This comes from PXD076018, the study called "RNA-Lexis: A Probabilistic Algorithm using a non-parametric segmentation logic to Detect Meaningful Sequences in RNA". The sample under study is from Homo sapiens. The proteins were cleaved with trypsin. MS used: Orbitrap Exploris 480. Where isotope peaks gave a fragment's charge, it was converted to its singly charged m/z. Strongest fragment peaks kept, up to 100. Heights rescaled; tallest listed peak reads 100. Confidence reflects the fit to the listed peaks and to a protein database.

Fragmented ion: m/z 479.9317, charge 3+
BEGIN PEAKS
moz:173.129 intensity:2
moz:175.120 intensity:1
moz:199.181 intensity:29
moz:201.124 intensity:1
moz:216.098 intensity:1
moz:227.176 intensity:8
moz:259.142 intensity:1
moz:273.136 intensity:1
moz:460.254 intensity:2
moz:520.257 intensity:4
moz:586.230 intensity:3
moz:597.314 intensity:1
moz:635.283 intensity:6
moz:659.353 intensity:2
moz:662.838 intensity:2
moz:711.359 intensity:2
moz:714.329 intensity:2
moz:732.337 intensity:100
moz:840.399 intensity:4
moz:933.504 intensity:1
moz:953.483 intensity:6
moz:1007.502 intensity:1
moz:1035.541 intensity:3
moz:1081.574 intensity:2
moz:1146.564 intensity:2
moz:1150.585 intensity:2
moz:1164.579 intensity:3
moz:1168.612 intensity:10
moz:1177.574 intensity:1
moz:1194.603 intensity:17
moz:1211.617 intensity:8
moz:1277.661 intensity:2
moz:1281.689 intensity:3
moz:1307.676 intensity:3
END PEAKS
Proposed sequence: IISK[+43.0058]IENHEGVR
How sure: leaning
Other candidates: [+43.0058]-IISKIENHEGVR, doubtful
The fragments leave the site open.
Measured neutral mass: 1436.773 Da
Peaks accounted for, assuming the first: 175.120 -> y1 | 199.181 -> a2 | 227.176 -> b2 | 460.254 -> y4 | 597.314 -> y5 | 711.359 -> y6 | 840.399 -> y7 | 953.483 -> y8 | 1211.617 -> y10 | 1307.676 -> y11-NH3